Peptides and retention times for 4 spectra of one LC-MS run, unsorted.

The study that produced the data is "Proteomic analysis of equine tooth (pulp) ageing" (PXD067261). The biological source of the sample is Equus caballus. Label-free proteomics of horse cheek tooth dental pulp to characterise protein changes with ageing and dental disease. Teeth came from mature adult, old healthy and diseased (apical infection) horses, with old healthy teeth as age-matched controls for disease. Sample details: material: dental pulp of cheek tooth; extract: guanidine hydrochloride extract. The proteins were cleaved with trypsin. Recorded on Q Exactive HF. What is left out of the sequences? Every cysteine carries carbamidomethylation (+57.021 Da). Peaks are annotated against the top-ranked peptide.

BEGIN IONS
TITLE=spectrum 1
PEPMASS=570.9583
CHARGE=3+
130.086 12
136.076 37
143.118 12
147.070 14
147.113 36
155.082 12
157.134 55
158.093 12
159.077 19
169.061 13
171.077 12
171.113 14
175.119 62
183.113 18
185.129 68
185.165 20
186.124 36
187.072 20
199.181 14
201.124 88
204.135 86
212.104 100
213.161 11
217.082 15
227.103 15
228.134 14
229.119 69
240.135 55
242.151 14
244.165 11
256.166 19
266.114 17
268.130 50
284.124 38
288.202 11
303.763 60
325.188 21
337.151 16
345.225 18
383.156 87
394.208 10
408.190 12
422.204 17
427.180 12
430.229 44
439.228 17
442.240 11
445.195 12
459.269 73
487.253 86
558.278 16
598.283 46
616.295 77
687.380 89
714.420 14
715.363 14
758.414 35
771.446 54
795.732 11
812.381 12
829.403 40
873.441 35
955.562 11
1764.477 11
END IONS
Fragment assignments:
201.124	a2
204.135	y2
487.253	y5
616.295	y6
229.119	b2
598.283	y6-H2O
430.229	y4
829.403	y8
284.124	EGP internal
186.124	y2-H2O
147.113	y1
325.188	PNI internal
266.114	EGP-H2O internal
439.228	PNIN internal
558.278	b5
715.363	y7
812.381	y8-NH3
445.195	DIDT internal
130.086	y1-NH3
Putative IDs:
* LDIDTPNINVEGPEGK (confidence 0.99)
Elution time: 52.2 minutes

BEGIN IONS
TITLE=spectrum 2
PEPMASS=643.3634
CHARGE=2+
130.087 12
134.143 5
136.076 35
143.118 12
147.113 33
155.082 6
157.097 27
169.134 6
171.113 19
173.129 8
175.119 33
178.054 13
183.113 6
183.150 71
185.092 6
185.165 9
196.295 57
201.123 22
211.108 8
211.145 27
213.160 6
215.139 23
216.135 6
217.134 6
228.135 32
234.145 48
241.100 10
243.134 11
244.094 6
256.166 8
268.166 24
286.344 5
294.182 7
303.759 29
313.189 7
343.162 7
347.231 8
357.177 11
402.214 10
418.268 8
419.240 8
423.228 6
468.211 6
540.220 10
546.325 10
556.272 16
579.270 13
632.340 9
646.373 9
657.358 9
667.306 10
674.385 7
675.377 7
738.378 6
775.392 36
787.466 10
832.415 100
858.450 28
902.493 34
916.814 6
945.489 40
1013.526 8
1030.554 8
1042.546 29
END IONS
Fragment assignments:
234.145	y2
902.493	y8
147.113	y1
157.097	b2
130.087	y1-NH3
357.177	QDL internal
546.325	y5
787.466	y7
657.358	y6-NH3
1013.526	y9-NH3
418.268	y4
256.166	b3
1030.554	y9
347.231	y3
674.385	y6
343.162	VQD internal
313.189	QAI internal
216.135	y2-H2O
Putative IDs:
* GVVQDLQQAISK (confidence 0.99)
Elution time: 55.2 minutes

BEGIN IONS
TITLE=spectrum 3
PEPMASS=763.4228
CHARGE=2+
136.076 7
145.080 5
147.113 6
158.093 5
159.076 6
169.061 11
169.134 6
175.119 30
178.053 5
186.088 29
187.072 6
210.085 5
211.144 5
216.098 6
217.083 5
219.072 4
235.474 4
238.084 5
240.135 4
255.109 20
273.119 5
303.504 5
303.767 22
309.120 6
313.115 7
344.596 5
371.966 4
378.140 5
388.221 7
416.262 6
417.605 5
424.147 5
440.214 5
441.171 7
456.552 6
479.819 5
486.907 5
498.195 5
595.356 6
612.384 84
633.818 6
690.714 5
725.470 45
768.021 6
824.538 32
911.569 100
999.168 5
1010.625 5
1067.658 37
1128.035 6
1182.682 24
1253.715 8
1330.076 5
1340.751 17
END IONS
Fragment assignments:
911.569	y8
612.384	y5
725.470	y6
1067.658	y10
824.538	y7
175.119	y1
186.088	b2
1182.682	y11
255.109	b3-H2O
1340.751	y13
169.061	b2-NH3
1253.715	y12
441.171	b5-H2O
187.072	AD internal
216.098	QS internal
595.356	y5-NH3
159.076	SA internal
416.262	y3
273.119	b3
498.195	b6-H2O
158.093	a2
211.144	IP internal
Putative IDs:
* GQSADGVSVIPVLQR (confidence 0.99)
Elution time: 52.8 minutes

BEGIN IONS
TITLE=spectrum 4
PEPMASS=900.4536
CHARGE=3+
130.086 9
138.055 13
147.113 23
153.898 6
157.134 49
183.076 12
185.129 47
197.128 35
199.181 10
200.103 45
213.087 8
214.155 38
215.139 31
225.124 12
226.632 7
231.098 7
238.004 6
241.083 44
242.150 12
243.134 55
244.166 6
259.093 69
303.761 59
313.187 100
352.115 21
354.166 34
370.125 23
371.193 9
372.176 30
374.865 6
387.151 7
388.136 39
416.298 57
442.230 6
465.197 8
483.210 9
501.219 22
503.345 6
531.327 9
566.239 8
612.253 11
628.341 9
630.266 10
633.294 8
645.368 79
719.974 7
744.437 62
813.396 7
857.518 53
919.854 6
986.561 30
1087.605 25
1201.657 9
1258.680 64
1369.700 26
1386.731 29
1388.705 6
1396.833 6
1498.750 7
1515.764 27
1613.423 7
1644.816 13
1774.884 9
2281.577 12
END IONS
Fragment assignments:
313.187	b3
645.368	y5
259.093	EE internal
1258.680	y11
744.437	y6
416.298	y3
243.134	LE internal
857.518	y7
157.134	a2
185.129	b2
200.103	AQ internal
241.083	EE-H2O internal
388.136	EEE internal
214.155	QL-CO internal
354.166	LEE-H2O internal
215.139	LE-CO internal
986.561	y8
372.176	LEE internal
1386.731	y12
1515.764	y13
1369.700	y12-NH3
1087.605	y9
370.125	EEE-H2O internal
147.113	y1
501.219	LEEE internal
1644.816	y14
242.150	QL internal
225.124	LE-H2O internal
628.341	y5-NH3
1201.657	y10
531.327	y4
371.193	QLE internal
130.086	y1-NH3
213.087	TE-H2O internal
231.098	TE internal
387.151	EEQ internal
813.396	b7
1498.750	y13-NH3
442.230	AQLE internal
Putative IDs:
* IAQLEEELEEEQGNTELVNDRLK (confidence 0.99)
Elution time: 56.6 minutes